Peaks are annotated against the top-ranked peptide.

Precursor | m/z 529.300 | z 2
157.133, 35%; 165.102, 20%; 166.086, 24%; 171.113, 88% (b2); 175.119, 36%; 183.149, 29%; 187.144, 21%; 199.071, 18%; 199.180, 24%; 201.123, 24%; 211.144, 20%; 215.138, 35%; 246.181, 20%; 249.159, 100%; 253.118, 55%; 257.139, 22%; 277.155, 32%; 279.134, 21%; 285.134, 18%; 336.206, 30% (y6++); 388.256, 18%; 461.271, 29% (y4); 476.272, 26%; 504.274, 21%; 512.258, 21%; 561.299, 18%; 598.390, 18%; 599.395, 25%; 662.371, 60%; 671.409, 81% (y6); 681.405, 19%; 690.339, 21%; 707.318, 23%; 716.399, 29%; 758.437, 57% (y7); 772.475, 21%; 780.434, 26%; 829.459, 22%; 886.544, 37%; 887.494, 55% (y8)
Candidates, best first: {"GLESPLSNIK": "fair"}

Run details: Material from Aquifex aeolicus was analysed. Recorded for this sample: strain: VF5; material: cells; medium: SME mineral medium with thiosulfate under H2/CO2; time: late exponential phase; extract: total protein extract (5% SDS), S-Trap digestion. The digestion used trypsin. Which instrument and fragmentation? Q Exactive and HCD.